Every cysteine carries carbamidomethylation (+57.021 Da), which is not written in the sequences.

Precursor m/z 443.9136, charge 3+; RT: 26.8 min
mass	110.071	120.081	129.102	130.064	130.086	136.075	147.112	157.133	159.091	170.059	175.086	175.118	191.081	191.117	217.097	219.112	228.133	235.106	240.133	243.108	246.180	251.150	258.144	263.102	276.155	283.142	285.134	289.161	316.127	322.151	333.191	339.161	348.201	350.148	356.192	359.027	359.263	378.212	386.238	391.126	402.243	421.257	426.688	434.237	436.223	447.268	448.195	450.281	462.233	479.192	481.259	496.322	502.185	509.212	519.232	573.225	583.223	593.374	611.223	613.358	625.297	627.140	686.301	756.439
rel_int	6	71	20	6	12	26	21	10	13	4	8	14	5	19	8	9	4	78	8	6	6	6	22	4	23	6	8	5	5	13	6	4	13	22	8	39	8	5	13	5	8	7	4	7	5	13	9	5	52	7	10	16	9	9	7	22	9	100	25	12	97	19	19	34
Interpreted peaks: y1+ +K at 147.112; y2+ +V at 246.180; y3+ +L at 359.263; y4+ +H at 496.322; y5+ +P at 593.374; y6+ +Y at 756.439; b2+ +FA at 219.112; y1-H2O+ at 129.102; y1-NH3+ at 130.086; y7-NH3++ at 434.237; a2+ at 191.117; int PHL at 348.201; int LNQ at 356.192; int PHLV at 447.268; Imm-H at 110.071; Imm-F at 120.081; Imm-Y at 136.075
Best match: FALNQYPHLVK 99%
Chemical formula: C64H96N16O15 | Monoisotopic mass: 1328.7241 Da | Precursor error: -3.9 ppm | Intensity explained: 36% | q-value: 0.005 | Neutral mass: 1328.719 Da | Stretches of unproven order: F1-A2, L3-Q5

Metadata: Organism: Polytomella sp. SAG 198.80. Sample conditions: strain: SAG 198.80; material: cells; medium: HBP medium with butyrate (1 gC/L); time: exponential growth phase. Protein cleavage by trypsin. Analysis was carried out on Q Exactive HF.